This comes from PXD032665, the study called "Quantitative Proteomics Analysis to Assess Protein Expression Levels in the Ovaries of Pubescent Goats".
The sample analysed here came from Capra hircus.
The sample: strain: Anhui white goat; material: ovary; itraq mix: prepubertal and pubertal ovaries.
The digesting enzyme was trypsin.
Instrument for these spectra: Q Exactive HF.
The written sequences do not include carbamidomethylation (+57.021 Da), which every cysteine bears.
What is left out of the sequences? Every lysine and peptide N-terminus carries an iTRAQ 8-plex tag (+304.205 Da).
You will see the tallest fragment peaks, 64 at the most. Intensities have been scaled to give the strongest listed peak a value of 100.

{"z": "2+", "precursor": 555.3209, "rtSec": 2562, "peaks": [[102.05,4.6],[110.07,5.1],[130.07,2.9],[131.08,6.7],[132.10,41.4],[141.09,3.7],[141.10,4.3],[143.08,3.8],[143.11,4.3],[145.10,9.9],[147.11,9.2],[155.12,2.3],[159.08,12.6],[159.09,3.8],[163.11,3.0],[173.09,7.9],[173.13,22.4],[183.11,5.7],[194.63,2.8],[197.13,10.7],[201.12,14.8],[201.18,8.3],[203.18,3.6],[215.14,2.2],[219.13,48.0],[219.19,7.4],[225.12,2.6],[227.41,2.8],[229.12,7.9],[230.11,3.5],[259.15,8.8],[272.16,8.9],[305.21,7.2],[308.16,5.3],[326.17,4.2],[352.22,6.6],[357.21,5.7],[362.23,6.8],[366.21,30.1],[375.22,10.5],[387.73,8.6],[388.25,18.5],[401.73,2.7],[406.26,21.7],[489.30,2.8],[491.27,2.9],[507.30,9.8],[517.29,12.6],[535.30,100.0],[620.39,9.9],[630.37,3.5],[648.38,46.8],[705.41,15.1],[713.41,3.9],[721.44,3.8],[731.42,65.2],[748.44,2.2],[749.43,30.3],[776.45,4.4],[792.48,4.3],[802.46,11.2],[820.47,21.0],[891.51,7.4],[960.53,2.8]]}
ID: TELTAASL
How sure: confident, 99%
Next best: -
Modifications: only the fixed ones
Chemical formula: C41[13C]7H84N11[15N]O17
Mass error: -0.9 ppm
Share of listed intensity explained: 68%
Bond coverage: 7 of 7
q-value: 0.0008
Source protein: Dihydropteridine reductase (QDPR, A0A452E3X0)
Position in protein: 235-242
Organism: Capra hircus
Precursor neutral mass: 1108.627 Da
Labelled peaks: 132.10 -> y1; 219.13 -> y2; 406.26 -> b1; 535.30 -> b2; 648.38 -> b3; 749.43 -> b4; 820.47 -> b5; 891.51 -> b6; 201.12 -> y2-H2O; 272.16 -> y3-H2O; 517.29 -> b2-H2O; 630.37 -> b3-H2O; 731.42 -> b4-H2O; 802.46 -> b5-H2O; 960.53 -> b7-H2O; 507.30 -> a2; 620.39 -> a3; 721.44 -> a4; 792.48 -> a5; 131.08 -> int. AS-CO; 143.08 -> int. AA; 159.08 -> int. AS; 173.09 -> int. TA; 197.13 -> int. LT-H2O; 215.14 -> int. LT; 230.11 -> int. AAS; 357.21 -> int. LTAA; 102.05 -> immonium E; 305.21 -> intact tag